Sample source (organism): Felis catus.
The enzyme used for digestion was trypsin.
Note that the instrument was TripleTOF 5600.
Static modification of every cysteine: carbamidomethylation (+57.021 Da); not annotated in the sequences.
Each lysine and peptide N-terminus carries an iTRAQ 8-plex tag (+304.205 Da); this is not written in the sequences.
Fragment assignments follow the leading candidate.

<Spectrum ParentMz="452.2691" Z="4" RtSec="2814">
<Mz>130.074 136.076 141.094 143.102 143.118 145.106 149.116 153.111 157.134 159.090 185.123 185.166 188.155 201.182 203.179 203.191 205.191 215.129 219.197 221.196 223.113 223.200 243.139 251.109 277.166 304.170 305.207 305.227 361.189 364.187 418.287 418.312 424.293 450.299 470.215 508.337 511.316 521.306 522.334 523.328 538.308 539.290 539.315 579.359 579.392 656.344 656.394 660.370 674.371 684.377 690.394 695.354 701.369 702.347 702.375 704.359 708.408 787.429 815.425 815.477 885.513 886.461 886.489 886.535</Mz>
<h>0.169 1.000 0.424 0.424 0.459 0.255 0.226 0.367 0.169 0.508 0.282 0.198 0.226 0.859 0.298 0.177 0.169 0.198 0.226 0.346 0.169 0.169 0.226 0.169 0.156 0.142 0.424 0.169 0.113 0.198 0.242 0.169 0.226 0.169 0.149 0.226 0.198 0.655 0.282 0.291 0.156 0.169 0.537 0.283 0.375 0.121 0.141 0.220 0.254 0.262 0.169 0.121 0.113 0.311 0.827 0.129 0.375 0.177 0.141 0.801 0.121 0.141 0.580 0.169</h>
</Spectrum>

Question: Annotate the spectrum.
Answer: y4 (708.408); b2 +FS (539.315); b3 +Y (702.375); b4 +L (815.477); b5 +A (886.489); b2-H2O (521.306); b3-H2O (684.377); a1 (424.293); a2 (511.316); a3 (674.371); internal SYL (364.187); imm Y (136.076)

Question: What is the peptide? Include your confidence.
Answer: FSYLAVIEGAK
P(correct): 95%

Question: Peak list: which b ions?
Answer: b2, b3, b4 and b5.

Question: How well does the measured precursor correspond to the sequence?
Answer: Computed m/z 452.2710, giving -4.2 ppm error.

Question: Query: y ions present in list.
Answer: y4.

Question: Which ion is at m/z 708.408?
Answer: m/z 708.408 is identified as y4, representing the last 4 residues (EGAK), charge 1+.